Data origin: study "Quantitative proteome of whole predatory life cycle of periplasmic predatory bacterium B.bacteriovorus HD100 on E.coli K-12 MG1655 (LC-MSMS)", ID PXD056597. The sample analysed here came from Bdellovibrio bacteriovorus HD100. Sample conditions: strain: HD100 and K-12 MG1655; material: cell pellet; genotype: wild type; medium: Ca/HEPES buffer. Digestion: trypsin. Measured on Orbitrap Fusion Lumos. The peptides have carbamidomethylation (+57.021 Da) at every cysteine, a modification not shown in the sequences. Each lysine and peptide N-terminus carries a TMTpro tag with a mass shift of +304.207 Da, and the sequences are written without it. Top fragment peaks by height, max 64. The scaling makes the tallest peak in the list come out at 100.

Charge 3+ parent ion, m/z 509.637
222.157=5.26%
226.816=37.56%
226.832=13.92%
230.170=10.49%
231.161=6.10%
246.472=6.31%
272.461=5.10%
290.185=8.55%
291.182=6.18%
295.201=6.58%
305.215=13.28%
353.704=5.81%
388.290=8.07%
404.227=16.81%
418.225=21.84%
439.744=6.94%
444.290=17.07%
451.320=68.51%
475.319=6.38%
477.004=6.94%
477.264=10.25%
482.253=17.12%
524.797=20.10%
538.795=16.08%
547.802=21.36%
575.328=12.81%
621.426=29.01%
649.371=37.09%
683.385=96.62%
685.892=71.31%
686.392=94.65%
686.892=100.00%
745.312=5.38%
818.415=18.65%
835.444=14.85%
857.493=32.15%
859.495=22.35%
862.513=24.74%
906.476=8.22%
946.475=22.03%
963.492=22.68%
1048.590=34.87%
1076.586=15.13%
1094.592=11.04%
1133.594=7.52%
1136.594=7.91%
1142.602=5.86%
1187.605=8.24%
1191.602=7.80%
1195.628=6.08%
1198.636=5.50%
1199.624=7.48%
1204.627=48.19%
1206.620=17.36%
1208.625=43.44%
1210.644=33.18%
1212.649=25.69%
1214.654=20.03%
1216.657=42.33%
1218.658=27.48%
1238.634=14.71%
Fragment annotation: 451.320 -> y1 +K, 621.426 -> y3 +GI, 231.161 -> b1^2 +R, 353.704 -> b3^2 +MN, 835.444 -> b4 +E, 418.225 -> b4^2, 906.476 -> b5 +A, 963.492 -> b6 +G, 482.253 -> b6^2, 1076.586 -> b7 +I, 538.795 -> b7^2, 524.797 -> y7-H2O^2, 575.328 -> b2-NH3, 818.415 -> b4-NH3, 946.475 -> b6-NH3, 1048.590 -> a7, 305.215 -> intact tag
ID: RMNEAGIK - 98%
Modified residues: only the fixed ones
Elemental formula: C53[13C]14H117N15[15N]4O18S
Calculated monoisotopic mass: 1525.8896 Da
Explained intensity: 25%
Bonds covered: 6 of 7
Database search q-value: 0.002
Protein: Phosphoglucosamine mutase (glmM, Q6MLS4)
Organism: Bdellovibrio bacteriovorus
Neutral mass: 1525.889 Da
Order not fixed by the main ion series: M2-N3